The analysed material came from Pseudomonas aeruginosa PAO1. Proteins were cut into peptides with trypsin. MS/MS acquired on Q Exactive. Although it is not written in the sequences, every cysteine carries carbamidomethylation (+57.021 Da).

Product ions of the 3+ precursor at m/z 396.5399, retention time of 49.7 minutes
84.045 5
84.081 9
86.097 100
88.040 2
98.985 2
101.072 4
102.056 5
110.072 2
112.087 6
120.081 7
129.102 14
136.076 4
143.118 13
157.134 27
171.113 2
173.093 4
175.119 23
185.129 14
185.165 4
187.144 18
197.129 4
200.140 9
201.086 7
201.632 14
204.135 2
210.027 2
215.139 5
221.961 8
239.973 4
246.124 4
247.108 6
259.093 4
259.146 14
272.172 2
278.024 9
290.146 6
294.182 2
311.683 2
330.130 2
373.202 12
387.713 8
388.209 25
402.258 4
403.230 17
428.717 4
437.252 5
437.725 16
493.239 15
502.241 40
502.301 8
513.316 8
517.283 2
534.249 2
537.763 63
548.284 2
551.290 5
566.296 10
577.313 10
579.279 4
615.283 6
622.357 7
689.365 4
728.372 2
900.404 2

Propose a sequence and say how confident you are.
LAEELDDARR
Certainty: firm
Could also be: none in contention

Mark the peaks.
* 86.097 = L/I immonium
* 537.763 = y9++
* 502.241 = y8++
* 157.134 = a2+
* 175.119 = y1+
* 437.725 = y7++
* 493.239 = y8-H2O++
* 201.632 = y3++
* 259.146 = y4++
* 185.129 = b2+
* 373.202 = y6++
* 201.086 = int(AE)
* 615.283 = y5-NH3+
* 112.087 = R-NH3 immonium
* 102.056 = E immonium
* 84.045 = E-H2O immonium
* 259.093 = int(EE)
* 402.258 = y3+
* 428.717 = y7-H2O++
* 173.093 = int(AE-CO)
* 728.372 = y6-NH3+
* 88.040 = D immonium
* 330.130 = int(AEE)
* 517.283 = y4+

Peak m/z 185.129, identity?
m/z 185.129 corresponds to b2+, i.e. the first 2 residues (LA), charge 1+.

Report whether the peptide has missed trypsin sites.
Yes, 1; the enzyme did not cut after R9.